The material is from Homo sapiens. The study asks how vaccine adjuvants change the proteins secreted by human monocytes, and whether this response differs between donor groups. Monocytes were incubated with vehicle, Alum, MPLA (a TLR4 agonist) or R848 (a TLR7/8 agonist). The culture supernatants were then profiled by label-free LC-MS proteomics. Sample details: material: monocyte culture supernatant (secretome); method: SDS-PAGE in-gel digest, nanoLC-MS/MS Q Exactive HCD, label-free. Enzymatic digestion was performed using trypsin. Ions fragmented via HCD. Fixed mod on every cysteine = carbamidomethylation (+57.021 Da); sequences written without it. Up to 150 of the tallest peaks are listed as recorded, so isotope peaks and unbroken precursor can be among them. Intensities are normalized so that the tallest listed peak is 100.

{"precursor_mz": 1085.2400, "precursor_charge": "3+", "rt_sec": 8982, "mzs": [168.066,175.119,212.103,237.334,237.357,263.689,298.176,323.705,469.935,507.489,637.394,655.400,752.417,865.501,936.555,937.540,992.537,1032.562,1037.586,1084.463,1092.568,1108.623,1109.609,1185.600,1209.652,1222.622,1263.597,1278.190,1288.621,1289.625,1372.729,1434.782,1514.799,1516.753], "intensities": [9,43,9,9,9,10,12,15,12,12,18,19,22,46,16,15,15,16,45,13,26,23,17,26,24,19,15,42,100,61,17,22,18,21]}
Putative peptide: SSNPLSLLASVHQLQGFTYTATAIQNVVHR as its M+1 isotope
Confidence in the match: 45%
Close rivals: SSN[Deamidated]PLSLLASVHQLQGFTYTATAIQNVVHR (35%)
Precursor neutral mass: 3252.698 Da (M+1 peak)
Matched peaks for the leading candidate: 175.119 y1+, 298.176 int. PLS, 752.417 y6+, 865.501 y7+, 1037.586 y9+, 1092.568 y19++, 1108.623 y10+, 1372.729 y12+